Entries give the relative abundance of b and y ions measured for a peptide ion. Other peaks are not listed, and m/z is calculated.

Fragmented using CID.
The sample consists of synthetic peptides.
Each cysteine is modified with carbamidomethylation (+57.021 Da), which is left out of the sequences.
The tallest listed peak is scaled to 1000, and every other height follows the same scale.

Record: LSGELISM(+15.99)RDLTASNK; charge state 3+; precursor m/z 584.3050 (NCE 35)
201.123;43 <b2>
210.116;1 <y4^2>
258.145;3 <b3>
261.156;6 <y2>
348.188;6 <y3>
387.187;41 <b4>
419.225;24 <y4>
452.746;20 <y8^2>
500.271;55 <b5>
502.266;17 <b9^2>
520.273;65 <y5>
526.264;39 <y9^2>
559.779;71 <b10^2>
569.780;179 <y10^2>
613.356;35 <b6>
616.321;50 <b11^2>
626.322;272 <y11^2>
633.357;28 <y6>
666.845;21 <b12^2>
682.864;268 <y12^2>
700.388;8 <b7>
702.364;18 <b13^2>
745.880;12 <b14^2>
747.385;76 <y13^2>
748.384;18 <y7>
775.896;1000 <y14^2>
802.901;12 <b15^2>
819.412;517 <y15^2>
847.423;7 <b8>
904.485;2 <y8>
1003.524;2 <b9>
1118.551;3 <b10>
1138.552;1 <y10>
1231.635;1 <b11>
1332.683;1 <b12>
1493.763;1 <y13>

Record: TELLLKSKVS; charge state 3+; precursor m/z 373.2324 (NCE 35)
349.726;5 <b6^2>
444.300;449 <y8^2>
457.266;51 <b4>
457.289;51 <b8^2>
508.821;1000 <y9^2>
548.340;57 <y5>
570.350;14 <b5>
661.424;79 <y6>
698.445;1 <b6>
774.508;15 <y7>
785.477;1 <b7>
913.572;1 <b8>

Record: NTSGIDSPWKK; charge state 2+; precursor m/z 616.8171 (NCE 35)
216.098;228 <b2>
275.208;47 <y2>
303.130;32 <b3>
323.190;5 <y5^2>
360.151;61 <b4>
437.245;35 <y7^2>
461.287;72 <y3>
465.756;78 <y8^2>
473.235;95 <b5>
509.272;781 <y9^2>
558.340;279 <y4>
559.796;404 <y10^2>
588.262;401 <b6>
645.372;1000 <y5>
675.294;39 <b7>
760.399;682 <y6>
772.347;11 <b8>
873.483;168 <y7>
930.504;710 <y8>
958.427;75 <b9>
1017.536;893 <y9>
1086.521;163 <b10>
1118.584;12 <y10>

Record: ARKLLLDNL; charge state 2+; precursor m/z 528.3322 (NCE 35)
228.146;128 <b2>
235.166;2 <b4^2>
246.145;265 <y2>
291.708;4 <b5^2>
348.250;124 <b6^2>
356.240;106 <b3>
361.172;105 <y3>
405.763;1000 <b7^2>
462.785;303 <b8^2>
469.325;206 <b4>
474.256;110 <y4>
492.814;21 <y8^2>
582.409;459 <b5>
587.340;62 <y5>
695.493;778 <b6>
700.424;38 <y6>
810.520;974 <b7>
828.519;62 <y7>
924.562;42 <b8>

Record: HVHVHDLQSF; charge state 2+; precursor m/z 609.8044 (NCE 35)
237.135;120 <b2>
253.118;63 <y2>
305.664;7 <b5^2>
363.178;124 <b6^2>
373.677;8 <y6^2>
374.194;25 <b3>
381.177;38 <y3>
419.720;133 <b7^2>
423.211;8 <y7^2>
473.262;84 <b4>
483.749;1000 <b8^2>
491.741;21 <y8^2>
494.261;29 <y4>
527.265;584 <b9^2>
541.275;25 <y9^2>
725.348;131 <b6>
746.347;102 <y6>
838.432;185 <b7>
845.415;45 <y7>
966.490;97 <b8>
982.474;185 <y8>
1053.522;10 <b9>
1081.542;20 <y9>

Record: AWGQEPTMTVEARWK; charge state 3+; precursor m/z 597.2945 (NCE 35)
167.100;1 <y2^2>
245.150;2 <y3^2>
258.124;146 <b2>
315.145;13 <b3>
333.192;2 <y2>
345.190;2 <y5^2>
443.204;14 <b4>
445.248;4 <y7^2>
489.293;3 <y3>
510.768;8 <y8^2>
560.330;7 <y4>
561.292;14 <y9^2>
572.246;19 <b5>
609.819;82 <y10^2>
674.340;137 <y11^2>
689.373;6 <y5>
729.346;24 <b13^2>
738.369;93 <y12^2>
766.880;1000 <y13^2>
770.347;6 <b7>
822.385;8 <b14^2>
859.920;10 <y14^2>
889.489;2 <y7>
901.387;2 <b8>
1002.435;1 <b9>
1020.530;1 <y8>
1101.503;1 <b10>
1121.577;1 <y9>
1218.630;1 <y10>
1230.546;1 <b11>

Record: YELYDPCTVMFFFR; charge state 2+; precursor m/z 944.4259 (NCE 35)
293.113;84 <b2>
322.187;86 <y2>
406.197;172 <b3>
469.256;152 <y3>
474.244;70 <y7^2>
554.259;119 <y8^2>
569.261;142 <b4>
602.786;161 <y9^2>
616.324;212 <y4>
660.299;65 <y10^2>
684.288;655 <b5>
741.831;60 <y11^2>
747.365;309 <y5>
781.340;257 <b6>
798.373;351 <y12^2>
846.433;123 <y6>
1042.419;58 <b8>
1107.511;41 <y8>
1141.487;57 <b9>
1204.564;1000 <y9>
1272.527;85 <b10>
1319.591;505 <y10>
1419.596;172 <b11>
1482.654;269 <y11>
1566.664;50 <b12>
1713.733;141 <b13>